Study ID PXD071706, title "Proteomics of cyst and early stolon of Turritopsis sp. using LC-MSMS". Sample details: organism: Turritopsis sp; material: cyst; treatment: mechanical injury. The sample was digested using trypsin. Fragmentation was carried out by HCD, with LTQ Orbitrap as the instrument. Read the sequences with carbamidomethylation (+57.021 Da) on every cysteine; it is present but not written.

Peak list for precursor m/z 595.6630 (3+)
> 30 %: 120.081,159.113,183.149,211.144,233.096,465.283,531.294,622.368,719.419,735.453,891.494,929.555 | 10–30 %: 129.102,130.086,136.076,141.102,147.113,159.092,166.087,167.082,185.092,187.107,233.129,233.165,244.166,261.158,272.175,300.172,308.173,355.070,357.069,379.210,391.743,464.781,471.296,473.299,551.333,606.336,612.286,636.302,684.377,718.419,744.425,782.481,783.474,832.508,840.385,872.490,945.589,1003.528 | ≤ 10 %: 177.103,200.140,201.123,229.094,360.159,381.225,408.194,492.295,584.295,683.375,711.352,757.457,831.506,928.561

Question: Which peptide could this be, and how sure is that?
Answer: FGPYFVEPLIAGLHPK [very high]

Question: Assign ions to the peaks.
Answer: {"120.081": "imm F", "622.368": "y6", "735.453": "y7", "551.333": "y5", "464.781": "y9-NH3²⁺", "945.589": "y9", "136.076": "imm Y", "718.419": "y7-NH3", "147.113": "y1", "244.166": "y2", "636.302": "int(PYFVE)", "129.102": "y1-H2O", "379.210": "int(AGLH)", "130.086": "y1-NH3", "612.286": "b5", "473.299": "y9²⁺", "308.173": "int(GLH)", "928.561": "y9-NH3", "711.352": "b6", "831.506": "y8-NH3", "381.225": "y3", "177.103": "a2", "408.194": "int(PYF)"}

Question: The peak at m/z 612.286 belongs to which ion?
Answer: Peak m/z 612.286 -> b5: the first 5 residues (FGPYF), charge 1+.

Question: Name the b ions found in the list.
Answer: b5 and b6.

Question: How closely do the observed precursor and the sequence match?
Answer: The calculated m/z comes out at 595.6627, for an error of +0.6 ppm.

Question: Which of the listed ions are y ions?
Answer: y1, y2, y3, y5, y6, y7 and y9.